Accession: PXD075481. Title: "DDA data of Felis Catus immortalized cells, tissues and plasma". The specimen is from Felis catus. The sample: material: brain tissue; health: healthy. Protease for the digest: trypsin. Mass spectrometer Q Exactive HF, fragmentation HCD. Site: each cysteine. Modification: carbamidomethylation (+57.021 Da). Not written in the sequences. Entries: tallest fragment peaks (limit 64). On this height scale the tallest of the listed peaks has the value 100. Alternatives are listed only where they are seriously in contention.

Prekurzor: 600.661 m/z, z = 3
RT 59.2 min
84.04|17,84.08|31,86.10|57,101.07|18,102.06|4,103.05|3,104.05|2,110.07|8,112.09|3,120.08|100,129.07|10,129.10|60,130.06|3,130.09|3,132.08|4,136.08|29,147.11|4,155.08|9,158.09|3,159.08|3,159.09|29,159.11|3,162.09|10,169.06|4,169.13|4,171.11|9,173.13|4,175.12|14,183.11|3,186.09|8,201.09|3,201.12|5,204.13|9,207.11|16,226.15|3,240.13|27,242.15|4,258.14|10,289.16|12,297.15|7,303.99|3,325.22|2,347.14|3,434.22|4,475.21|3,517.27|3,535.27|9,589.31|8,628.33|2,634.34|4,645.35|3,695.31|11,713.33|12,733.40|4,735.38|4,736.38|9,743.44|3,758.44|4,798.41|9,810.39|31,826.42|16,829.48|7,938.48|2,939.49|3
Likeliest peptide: NRPNSGSLIQVVTTEGK [99%]
Molecular formula: C75H130N24O27; Share of listed intensity explained: 39%; Cleavages seen: 9 of 16; From protein: Dihydropteridine reductase (QDPR, A0ABI7Z0V0); Position in protein: 218-234; Organism: Felis catus; Neutral mass: 1798.961 Da
Peak identities: 84.04 is imm E-H2O, 84.08 is imm K-NH3, 86.10 is imm L/I, 101.07 is imm Q, 102.06 is imm E, 112.09 is imm R-NH3, 129.10 is y1-H2O, 130.09 is y1-NH3, 147.11 is y1, 204.13 is y2, 434.22 is y4, 535.27 is y5, 634.34 is y6, 695.31 is b7-H2O, 713.33 is b7, 733.40 is y7, 798.41 is a8, 826.42 is b8, 939.49 is b9